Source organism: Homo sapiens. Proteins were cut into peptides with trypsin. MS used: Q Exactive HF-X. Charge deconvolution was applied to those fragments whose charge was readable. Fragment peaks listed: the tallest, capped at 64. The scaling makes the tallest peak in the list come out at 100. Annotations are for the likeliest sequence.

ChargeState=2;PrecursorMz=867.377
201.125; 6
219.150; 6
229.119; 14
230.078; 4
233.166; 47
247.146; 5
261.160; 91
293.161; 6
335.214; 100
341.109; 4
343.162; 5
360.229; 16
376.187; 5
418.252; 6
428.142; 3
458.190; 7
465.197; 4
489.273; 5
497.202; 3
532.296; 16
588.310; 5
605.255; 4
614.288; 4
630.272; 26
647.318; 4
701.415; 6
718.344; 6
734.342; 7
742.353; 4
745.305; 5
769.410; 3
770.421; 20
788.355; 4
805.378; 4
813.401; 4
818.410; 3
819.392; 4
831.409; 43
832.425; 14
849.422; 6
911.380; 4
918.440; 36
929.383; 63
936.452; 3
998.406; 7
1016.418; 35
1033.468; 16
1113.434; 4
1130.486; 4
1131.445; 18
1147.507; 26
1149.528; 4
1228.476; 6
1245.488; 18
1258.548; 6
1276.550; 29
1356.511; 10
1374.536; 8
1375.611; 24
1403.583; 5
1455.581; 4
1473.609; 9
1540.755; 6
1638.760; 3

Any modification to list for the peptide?
Yes. Mods: phosphorylation on T13 and a heavy SILAC label on R16.

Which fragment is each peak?
| m/z | ion |
|---|---|
| 201.125 | internal VE-CO |
| 219.150 | internal FV-CO |
| 229.119 | internal VE |
| 230.078 | internal ND |
| 233.166 | a2 |
| 247.146 | internal FV |
| 261.160 | b2 |
| 335.214 | y3 |
| 343.162 | internal VEN |
| 360.229 | b3 |
| 376.187 | internal FVE |
| 418.252 | y4-H3PO4 |
| 458.190 | internal VEND |
| 465.197 | y9^2 |
| 489.273 | b4 |
| 532.296 | y6-H3PO4 |
| 630.272 | y6 |
| 647.318 | y7-H3PO4 |
| 718.344 | b6 |
| 745.305 | y7 |
| 788.355 | b7-NH3 |
| 805.378 | b7 |
| 831.409 | y9-H3PO4 |
| 911.380 | y9-H2O |
| 918.440 | y10-H3PO4 |
| 929.383 | y9 |
| 998.406 | y10-H2O |
| 1016.418 | y10 |
| 1033.468 | y11-H3PO4 |
| 1113.434 | y11-H2O |
| 1131.445 | y11 |
| 1147.507 | y12-H3PO4 |
| 1245.488 | y12 |
| 1276.550 | y13-H3PO4 |
| 1356.511 | y13-H2O |
| 1374.536 | y13 |
| 1455.581 | y14-H2O |
| 1473.609 | y14 |

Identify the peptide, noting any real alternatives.
1. LFVENDSPSDGGT(+79.97)PGR(+6.02)	99%

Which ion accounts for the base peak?
m/z 335.214 is labelled y3, which refers to the last 3 residues (PGR), charge 1+.

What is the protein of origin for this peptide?
Retinoblastoma-like protein 2 (RBL2, Q08999), residues 682 to 697.